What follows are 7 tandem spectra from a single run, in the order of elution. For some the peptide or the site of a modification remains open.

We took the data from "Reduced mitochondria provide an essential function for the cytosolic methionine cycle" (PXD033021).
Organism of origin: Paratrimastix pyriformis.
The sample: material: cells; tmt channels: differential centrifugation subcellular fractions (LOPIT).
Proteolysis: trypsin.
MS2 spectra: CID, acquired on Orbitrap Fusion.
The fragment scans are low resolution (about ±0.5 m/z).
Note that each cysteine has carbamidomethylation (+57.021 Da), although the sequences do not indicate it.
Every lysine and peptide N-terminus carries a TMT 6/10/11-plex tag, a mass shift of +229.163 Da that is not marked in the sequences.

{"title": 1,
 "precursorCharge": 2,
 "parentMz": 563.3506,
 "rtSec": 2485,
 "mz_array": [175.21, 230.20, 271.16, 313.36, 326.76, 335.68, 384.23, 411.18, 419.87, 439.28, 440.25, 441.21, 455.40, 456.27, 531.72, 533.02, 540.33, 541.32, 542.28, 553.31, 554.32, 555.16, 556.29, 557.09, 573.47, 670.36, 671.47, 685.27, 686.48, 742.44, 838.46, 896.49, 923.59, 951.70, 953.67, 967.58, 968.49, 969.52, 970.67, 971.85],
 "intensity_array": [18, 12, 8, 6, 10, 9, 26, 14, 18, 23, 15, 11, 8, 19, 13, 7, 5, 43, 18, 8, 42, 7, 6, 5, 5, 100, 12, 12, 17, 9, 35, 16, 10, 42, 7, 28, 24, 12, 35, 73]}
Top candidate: none found

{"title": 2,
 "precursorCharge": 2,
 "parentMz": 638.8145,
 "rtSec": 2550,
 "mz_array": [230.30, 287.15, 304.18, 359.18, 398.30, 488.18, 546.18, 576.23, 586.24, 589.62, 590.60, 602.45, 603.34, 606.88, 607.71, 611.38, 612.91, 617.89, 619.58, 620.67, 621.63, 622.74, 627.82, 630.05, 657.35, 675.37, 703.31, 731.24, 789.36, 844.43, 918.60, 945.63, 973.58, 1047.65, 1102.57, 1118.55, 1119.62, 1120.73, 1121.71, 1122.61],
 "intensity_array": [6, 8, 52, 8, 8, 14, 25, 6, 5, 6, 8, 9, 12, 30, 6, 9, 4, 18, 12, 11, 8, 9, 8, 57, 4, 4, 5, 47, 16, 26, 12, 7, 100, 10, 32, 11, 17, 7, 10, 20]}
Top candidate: EENEIEER
How sure: 99%
Other candidates: -
Identified fragments:
304.18: y2 +ER
546.18: y4 +IE
675.37: y5 +E
789.36: y6 +N
918.60: y7 +E
359.18: b1 +E
488.18: b2 +E
602.45: b3 +N
731.24: b4 +E
844.43: b5 +I
973.58: b6 +E
1102.57: b7 +E
287.15: y2-NH3
657.35: y5-H2O
703.31: a4
630.05: precursor-H2O^2+

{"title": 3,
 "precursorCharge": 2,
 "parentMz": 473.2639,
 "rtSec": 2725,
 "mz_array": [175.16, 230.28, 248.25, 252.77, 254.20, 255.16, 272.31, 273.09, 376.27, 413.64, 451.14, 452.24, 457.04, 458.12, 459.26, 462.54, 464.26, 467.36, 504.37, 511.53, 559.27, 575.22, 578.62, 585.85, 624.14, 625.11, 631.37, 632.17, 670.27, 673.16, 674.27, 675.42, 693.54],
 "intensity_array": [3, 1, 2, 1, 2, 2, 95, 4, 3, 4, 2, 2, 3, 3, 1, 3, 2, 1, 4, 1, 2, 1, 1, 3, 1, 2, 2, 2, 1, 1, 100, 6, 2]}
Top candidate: unknown

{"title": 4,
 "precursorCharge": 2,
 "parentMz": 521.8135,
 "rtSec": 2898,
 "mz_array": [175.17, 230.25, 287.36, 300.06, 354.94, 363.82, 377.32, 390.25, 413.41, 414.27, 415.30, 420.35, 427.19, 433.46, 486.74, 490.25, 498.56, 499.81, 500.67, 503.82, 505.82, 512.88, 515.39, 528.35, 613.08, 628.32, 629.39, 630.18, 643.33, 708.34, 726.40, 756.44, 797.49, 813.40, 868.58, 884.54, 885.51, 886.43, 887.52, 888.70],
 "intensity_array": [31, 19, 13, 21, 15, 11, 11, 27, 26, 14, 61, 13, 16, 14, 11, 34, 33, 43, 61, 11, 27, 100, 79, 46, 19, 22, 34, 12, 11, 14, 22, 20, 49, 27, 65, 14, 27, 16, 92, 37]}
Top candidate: GQLPTAAR
How sure: 95%
Other candidates: -
Identified fragments:
175.17: y1 +R
515.39: y5
628.32: y6 +L
756.44: y7 +Q
415.30: b2 +GQ
528.35: b3 +L
726.40: b5 +PT
797.49: b6 +A
868.58: b7 +A
512.88: precursor-H2O^2+

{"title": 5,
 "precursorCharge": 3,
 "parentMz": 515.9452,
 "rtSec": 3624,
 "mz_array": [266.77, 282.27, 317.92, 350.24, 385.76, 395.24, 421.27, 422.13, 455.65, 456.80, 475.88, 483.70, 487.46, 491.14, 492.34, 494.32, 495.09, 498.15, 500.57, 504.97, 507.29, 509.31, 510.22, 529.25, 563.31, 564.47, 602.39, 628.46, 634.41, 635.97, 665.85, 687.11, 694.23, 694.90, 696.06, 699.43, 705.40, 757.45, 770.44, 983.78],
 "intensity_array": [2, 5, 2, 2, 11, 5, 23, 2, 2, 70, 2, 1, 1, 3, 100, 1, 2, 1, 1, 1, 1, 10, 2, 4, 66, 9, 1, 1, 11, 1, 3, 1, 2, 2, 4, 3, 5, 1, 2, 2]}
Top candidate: no peptide assigned

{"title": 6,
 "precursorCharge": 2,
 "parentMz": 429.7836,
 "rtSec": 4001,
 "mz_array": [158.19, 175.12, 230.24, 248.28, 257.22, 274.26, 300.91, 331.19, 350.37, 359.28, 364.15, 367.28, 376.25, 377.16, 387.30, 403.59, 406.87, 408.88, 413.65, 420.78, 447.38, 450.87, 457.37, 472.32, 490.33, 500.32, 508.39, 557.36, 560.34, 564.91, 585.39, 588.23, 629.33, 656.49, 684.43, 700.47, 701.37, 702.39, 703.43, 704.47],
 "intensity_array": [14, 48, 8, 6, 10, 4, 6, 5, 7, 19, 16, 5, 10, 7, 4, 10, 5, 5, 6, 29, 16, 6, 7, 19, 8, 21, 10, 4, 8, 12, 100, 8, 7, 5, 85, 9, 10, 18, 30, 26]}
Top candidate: unknown

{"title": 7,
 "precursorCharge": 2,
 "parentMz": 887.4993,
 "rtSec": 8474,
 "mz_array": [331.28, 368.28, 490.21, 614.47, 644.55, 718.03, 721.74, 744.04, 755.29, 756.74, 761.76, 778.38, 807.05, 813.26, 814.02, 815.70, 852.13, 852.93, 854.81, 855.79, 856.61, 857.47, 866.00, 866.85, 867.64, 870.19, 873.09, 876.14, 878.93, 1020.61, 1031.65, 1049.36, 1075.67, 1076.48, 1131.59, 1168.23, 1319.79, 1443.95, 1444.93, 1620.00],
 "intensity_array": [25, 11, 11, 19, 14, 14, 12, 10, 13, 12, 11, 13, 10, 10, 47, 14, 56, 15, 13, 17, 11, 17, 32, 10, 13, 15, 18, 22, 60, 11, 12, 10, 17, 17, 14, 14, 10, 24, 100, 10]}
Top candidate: TPSEVFESVLAPIR
How sure: 35%
Other candidates: -
Identified fragments:
1031.65: y9
1443.95: y13
331.28: b1 +T
644.55: b4 +PSE
368.28: y3-NH3
867.64: y8-NH3
878.93: precursor-H2O^2+